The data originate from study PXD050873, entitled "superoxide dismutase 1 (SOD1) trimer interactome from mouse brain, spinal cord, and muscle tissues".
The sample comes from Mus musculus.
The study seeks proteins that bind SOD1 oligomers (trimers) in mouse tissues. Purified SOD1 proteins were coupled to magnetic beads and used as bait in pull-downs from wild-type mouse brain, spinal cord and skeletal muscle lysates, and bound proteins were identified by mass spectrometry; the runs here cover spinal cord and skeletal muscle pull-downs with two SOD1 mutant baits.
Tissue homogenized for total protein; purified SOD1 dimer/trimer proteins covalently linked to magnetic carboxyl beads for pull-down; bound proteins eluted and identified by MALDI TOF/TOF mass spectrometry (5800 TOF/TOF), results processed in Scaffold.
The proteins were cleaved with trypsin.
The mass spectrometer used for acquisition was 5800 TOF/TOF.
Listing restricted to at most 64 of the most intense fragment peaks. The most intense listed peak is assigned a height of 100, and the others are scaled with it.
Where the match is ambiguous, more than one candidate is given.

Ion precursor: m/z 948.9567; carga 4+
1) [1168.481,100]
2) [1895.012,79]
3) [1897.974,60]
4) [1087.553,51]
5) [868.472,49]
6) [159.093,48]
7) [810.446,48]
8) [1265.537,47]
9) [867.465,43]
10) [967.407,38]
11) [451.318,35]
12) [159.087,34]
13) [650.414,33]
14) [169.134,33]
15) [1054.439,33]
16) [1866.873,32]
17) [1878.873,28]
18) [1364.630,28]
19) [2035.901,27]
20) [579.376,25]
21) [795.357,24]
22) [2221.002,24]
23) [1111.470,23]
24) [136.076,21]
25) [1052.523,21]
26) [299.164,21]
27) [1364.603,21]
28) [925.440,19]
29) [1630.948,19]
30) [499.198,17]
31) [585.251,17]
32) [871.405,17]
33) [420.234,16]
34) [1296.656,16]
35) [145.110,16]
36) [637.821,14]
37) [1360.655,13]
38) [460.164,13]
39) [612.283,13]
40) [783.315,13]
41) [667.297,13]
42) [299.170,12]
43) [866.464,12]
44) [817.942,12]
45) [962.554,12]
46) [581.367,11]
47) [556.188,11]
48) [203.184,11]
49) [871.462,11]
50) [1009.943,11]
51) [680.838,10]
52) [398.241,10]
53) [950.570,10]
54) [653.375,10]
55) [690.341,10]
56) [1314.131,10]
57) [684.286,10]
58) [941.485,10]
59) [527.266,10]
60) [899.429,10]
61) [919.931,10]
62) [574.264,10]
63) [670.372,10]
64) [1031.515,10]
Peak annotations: y1 (451.32), y2 (579.38), y3 (650.41), y4 (810.45), y5 (867.47), y7 (1087.55), y9 (1360.66), y9++ (680.84), b1 (420.23), b3 (667.30), b4 (795.36), b6 (967.41), b7 (1054.44), b8 (1111.47), b9 (1168.48), b10 (1265.54), b11 (1364.60), b17 (2035.90), b19 (2221.00), internal GQL (299.17), internal QGIV (398.24), immonium Y (136.08), immonium W (159.09)
Proposed peptide: [+304.2054]-DSC[+57.0215]QGDSGGPVVC[+57.0215]NGQLQGIVSWGYGC[+57.0215]AQK[+304.2054] (very strong)
Formula: C145[13C]14H250N46[15N]2O53S3
Calculated monoisotopic mass: 3791.7915 Da
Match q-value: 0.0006
Neutral mass: 3791.798 Da
Order not fixed by the main ion series: S2-C3, G5-D6, V12-L17, Q18-G19, I20-V21, S22-W23, G24-Y25